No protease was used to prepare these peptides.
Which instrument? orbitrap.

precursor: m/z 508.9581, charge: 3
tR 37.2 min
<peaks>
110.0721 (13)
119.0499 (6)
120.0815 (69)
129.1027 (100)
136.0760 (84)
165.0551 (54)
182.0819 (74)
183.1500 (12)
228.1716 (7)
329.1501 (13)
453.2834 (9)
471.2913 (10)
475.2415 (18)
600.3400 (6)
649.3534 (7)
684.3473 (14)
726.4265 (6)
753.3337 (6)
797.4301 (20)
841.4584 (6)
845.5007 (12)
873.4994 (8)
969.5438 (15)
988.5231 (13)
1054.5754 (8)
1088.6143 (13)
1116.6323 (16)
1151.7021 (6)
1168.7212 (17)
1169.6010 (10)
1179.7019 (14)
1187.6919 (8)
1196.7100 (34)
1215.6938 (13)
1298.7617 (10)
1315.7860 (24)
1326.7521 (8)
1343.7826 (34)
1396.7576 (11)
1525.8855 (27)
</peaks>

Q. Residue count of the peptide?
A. 12 residues.

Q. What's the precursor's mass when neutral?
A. Subtract 1.00728 from the m/z and multiply the result by 3: 1523.852 Da.

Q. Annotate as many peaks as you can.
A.
- y_1 +Y, 182.0819
- y_2 +F, 329.1501
- y_5 +RQA, 684.3473
- y_6 +I, 797.4301
- y_8 +EK, 1054.5754
- y_9 +D, 1169.6010
- y_10++ +K, 649.3534
- y_11 +V, 1396.7576
- b_2 +KV, 228.1716
- b_4 +KD, 471.2913
- b_5 +E, 600.3400
- b_10, 1196.7100
- b_11 +F, 1343.7826
- b_4-H2O, 453.2834
- b_10-NH3, 1179.7019
- b_11-NH3, 1326.7521
- a_10, 1168.7212
- a_11, 1315.7860
- imm F, 120.0815
- imm Y, 136.0760

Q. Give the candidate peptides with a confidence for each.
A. KVKDEKIRQAFY [very high, 99%]

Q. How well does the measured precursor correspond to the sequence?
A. The error is +4.2 ppm relative to the theoretical m/z of 508.9559.

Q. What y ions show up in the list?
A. y1, y2, y5, y6, y8, y9, y10 and y11.

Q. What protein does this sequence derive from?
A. Structural maintenance of chromosomes protein 4 (SMC4, Q9NTJ3), residues 698 to 709.

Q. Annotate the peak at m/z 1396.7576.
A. m/z 1396.7576 is y_11: the last 11 residues (VKDEKIRQAFY), charge 1+.